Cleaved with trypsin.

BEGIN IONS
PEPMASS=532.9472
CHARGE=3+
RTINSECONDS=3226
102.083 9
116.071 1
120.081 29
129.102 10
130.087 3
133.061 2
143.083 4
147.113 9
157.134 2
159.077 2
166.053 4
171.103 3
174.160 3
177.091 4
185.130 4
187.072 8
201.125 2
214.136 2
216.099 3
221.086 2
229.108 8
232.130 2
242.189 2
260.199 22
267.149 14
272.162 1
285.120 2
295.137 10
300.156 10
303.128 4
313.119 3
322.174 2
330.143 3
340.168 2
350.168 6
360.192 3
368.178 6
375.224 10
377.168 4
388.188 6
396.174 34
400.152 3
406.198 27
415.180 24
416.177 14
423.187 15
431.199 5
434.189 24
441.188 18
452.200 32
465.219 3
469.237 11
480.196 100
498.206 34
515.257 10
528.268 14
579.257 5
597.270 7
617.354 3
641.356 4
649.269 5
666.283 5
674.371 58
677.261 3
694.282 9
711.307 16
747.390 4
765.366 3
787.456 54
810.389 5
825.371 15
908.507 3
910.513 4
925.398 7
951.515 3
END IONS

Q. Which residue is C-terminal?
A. It is lysine (K).

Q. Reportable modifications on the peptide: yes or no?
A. None to report.

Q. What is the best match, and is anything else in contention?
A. FFSTNNVIGEIDIK
Match confidence: 0.99
Next best: -

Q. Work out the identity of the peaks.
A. 120.081 [imm. F], 129.102 [y1-H2O], 130.087 [y1-NH3], 147.113 [y1], 242.189 [y2-H2O], 260.199 [y2], 267.149 [a2], 285.120 [internal-STN-H2O], 300.156 [internal-IGE], 303.128 [internal-STN], 330.143 [internal-TNN], 375.224 [y3], 415.180 [internal-GEID], 465.219 [b4-H2O], 579.257 [b5-H2O], 597.270 [b5], 617.354 [y5], 674.371 [y6], 694.282 [b6-NH3], 711.307 [b6], 787.456 [y7], 810.389 [b7]

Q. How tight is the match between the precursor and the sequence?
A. Since the calculated m/z is 532.9471, the error works out to +0.2 ppm.